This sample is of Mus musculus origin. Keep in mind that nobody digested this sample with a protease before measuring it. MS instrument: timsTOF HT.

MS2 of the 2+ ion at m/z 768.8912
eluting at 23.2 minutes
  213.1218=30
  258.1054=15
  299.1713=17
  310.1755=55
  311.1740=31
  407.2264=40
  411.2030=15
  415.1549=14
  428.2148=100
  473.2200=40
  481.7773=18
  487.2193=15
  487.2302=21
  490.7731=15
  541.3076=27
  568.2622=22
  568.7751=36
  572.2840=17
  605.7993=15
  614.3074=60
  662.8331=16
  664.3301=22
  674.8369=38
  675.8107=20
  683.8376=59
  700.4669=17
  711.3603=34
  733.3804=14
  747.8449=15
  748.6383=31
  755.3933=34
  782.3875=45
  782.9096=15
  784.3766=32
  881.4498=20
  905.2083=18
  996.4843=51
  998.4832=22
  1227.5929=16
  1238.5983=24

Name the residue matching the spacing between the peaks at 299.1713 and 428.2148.
The gap equals 129.0435 and corresponds to glutamate (E), which has a residue mass of 129.0426.

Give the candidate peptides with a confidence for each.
{"AVQELDVKCSGPPPP": "firm"}

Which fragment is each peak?
y(2) 213.1218
b(3) 299.1713
y(3) 310.1755
y(4) 407.2264
b(4) 428.2148
b(12)-NH3++ 605.7993
b(12)++ 614.3074
b(13)++ 662.8331
y(13)-H2O++ 674.8369
y(13)++ 683.8376
b(14)++ 711.3603
y(14)++ 733.3804
b(7) 755.3933
y(8) 782.3875
y(9) 881.4498
y(10) 996.4843
b(12) 1227.5929
y(12) 1238.5983

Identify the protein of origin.
Ig-like domain-containing protein (Q9DCD9), residues 174 to 188; number of other genes with the same peptide: 1.

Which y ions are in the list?
y2, y3, y4, y8, y9, y10, y12, y13 and y14.

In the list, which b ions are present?
b3, b4, b7, b12, b13 and b14.

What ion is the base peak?
You are looking at b(4) at m/z 428.2148, which corresponds to the first 4 residues (AVQE), charge 1+.